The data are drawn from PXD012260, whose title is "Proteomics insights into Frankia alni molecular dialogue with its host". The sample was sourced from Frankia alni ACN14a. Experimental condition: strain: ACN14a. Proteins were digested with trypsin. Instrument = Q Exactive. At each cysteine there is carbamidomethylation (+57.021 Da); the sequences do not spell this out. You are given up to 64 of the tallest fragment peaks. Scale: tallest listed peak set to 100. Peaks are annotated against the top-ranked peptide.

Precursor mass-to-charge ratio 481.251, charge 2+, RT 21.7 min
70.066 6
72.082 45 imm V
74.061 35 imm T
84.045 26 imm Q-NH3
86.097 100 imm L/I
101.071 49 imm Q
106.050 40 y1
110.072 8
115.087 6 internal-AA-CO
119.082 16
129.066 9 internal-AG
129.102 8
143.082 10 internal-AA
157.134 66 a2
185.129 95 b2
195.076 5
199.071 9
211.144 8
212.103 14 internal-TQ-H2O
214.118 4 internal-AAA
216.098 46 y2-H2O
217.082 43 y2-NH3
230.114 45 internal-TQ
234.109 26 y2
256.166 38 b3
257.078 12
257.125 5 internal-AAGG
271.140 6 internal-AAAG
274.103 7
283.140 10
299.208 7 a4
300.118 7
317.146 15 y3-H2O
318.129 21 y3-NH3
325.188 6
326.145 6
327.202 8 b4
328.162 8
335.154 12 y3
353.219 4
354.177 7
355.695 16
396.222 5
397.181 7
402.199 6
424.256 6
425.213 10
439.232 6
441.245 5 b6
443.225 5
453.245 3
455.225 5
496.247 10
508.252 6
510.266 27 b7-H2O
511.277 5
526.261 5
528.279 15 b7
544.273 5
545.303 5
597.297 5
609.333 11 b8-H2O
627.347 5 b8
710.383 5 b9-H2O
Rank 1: IAAAGGSVTQS
Certainty: confident
Chemical formula: C39H68N12O16; Calculated mass: 960.4876 Da; Matched intensity: 78%; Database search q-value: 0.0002; Organism: Frankia alni; Precursor neutral mass: 960.487 Da; Stretches of unproven order: I1-A2